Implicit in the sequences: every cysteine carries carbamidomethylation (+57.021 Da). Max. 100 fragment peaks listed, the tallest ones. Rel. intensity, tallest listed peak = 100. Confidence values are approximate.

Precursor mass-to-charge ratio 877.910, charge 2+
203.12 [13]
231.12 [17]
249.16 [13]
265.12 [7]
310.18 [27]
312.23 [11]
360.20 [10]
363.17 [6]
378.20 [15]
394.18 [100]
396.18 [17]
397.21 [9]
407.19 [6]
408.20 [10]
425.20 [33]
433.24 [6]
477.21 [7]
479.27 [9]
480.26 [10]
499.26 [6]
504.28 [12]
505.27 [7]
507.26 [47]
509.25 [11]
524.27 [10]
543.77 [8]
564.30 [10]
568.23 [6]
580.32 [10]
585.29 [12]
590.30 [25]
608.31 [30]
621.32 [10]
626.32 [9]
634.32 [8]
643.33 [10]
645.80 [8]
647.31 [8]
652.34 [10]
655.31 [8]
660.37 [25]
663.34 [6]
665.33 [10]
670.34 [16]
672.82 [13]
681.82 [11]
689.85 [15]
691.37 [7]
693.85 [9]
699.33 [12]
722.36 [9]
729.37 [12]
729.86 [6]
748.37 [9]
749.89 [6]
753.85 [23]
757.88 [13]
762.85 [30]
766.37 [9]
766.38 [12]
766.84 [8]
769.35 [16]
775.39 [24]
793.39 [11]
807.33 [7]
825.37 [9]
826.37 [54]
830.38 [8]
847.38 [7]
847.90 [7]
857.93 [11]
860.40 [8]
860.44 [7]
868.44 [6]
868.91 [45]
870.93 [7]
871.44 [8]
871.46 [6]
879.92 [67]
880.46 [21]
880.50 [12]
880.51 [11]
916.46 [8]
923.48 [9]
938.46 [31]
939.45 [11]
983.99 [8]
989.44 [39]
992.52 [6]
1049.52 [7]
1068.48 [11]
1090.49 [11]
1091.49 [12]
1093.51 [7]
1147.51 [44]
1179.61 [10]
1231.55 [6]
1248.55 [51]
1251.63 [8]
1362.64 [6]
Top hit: VMYLTGTYGNMVDYK - 99%
PTMs: none; Molecular formula: C79H119N17O24S2; Calculated monoisotopic mass: 1753.8055 Da; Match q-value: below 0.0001
Peak identities:
ion	m/z
y2+	310.18
y3+	425.20
y4+	524.27
y5+	655.31
y6+	769.35
y7+	826.37
y8+	989.44
y9+	1090.49
y10+	1147.51
y11+	1248.55
y13++	762.85
b2+	231.12
b3+	394.18
b4+	507.26
b5+	608.31
b6+	665.33
b7+	766.38
b11+	1231.55
y3-H2O+	407.19
y13-H2O++	753.85
b5-H2O+	590.30
b6-H2O+	647.31
b7-H2O+	748.37
a2+	203.12
a4+	479.27
parent-H2O++	868.91
int(TY)	265.12
int(YLT)	378.20
int(MYL)	408.20
y9+ iso1	1091.49

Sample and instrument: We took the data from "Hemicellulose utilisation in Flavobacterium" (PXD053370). Organism(s): Flavobacterium sp. F52. Sample details: material: whole cells; medium: minimal A medium with glucose. Proteolysis was carried out with trypsin. Instrument: Orbitrap Fusion.